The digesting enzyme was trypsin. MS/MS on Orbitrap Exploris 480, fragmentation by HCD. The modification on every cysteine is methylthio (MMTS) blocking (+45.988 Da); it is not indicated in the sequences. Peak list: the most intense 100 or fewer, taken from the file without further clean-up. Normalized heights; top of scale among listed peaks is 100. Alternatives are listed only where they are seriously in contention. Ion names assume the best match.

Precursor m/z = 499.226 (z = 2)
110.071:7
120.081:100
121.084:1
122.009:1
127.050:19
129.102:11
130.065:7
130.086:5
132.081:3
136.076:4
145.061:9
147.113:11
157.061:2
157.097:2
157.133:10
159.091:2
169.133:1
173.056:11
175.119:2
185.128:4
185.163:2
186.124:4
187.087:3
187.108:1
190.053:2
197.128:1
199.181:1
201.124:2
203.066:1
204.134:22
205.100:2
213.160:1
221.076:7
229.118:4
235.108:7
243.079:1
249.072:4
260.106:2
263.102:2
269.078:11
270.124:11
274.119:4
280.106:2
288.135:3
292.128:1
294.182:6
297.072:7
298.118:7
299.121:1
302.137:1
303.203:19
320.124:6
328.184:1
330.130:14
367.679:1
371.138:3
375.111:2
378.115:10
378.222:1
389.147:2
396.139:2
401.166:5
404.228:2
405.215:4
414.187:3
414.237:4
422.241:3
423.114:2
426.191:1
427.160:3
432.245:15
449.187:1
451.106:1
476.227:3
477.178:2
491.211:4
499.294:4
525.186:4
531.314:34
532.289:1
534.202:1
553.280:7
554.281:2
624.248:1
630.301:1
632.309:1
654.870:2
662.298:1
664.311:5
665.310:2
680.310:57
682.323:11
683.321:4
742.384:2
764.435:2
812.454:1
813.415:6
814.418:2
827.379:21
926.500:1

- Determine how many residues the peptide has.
  It has 7 residues.

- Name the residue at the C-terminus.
  K, that is, lysine.

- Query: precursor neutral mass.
  996.437 Da. Working: subtract the proton mass 1.00728 from the m/z, then multiply by 2.

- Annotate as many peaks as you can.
  147.11	y1
294.18	y2
422.24	y3
553.28	y4
682.32	y5
129.10	y1-H2O
130.09	y1-NH3
404.23	y3-H2O
405.22	y3-NH3
664.31	y5-H2O
426.19	y6-NH3²⁺
298.12	b2-H2O
427.16	b3-H2O
288.14	a2
371.14	int EMQ-H2O
389.15	int EMQ
120.08	Imm-F
159.09	Imm-W
121.08	Imm-F isotope
299.12	b2-H2O isotope
554.28	y4 isotope
665.31	y5-H2O isotope
683.32	y5 isotope

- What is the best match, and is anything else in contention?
  1. EWEMQFK [very high, 99%]
Likely co-fragmented peptide: GDFCVEVGK, charge 2, m/z 500.22; its peaks: b2 173.06, y2 204.13, y3 303.20, b3 320.12, y4 432.25, y5 531.31, y6 680.31, y7 827.38